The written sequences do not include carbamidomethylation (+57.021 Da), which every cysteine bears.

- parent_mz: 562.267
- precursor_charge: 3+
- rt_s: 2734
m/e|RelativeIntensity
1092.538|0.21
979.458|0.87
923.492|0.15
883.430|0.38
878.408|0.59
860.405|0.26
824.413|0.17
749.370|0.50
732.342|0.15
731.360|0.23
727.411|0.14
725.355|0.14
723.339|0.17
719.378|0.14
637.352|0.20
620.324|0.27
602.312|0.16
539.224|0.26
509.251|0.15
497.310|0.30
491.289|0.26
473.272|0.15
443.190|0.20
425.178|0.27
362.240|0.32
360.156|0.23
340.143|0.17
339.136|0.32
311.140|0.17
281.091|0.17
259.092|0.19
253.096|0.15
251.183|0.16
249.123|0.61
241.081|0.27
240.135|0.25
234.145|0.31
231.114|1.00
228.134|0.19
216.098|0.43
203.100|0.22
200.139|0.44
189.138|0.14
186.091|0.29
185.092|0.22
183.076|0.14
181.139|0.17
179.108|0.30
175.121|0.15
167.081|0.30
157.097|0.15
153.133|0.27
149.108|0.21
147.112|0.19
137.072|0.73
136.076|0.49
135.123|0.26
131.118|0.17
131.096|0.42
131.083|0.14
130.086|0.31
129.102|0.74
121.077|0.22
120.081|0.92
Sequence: EFTTNLTEEEEKSK - 99%
Mods: none | Calculated mass: 1683.7839 Da | Share of listed intensity explained: 39% | Bonds covered: 9 of 13 | Source protein: Myosin-9 (MYH9, P35579) | Residues the ladder does not order: E1-N5
Labelled peaks: 147.11 -> y1 | 234.15 -> y2 | 362.24 -> y3 | 491.29 -> y4 | 620.32 -> y5 | 749.37 -> y6 | 878.41 -> y7 | 979.46 -> y8 | 1092.54 -> y9 | 129.10 -> y1-H2O | 130.09 -> y1-NH3 | 473.27 -> y4-H2O | 602.31 -> y5-H2O | 731.36 -> y6-H2O | 732.34 -> y6-NH3 | 860.41 -> y7-H2O | 360.16 -> b3-H2O | 249.12 -> a2 | 120.08 -> immonium F

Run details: Origin (species): Homo sapiens. Sample details: strain: primary fibroblasts; material: cell pellet; genotype: wild type; time: 4 days of labeling; growth state: confluent quiescent. Fragmented using HCD.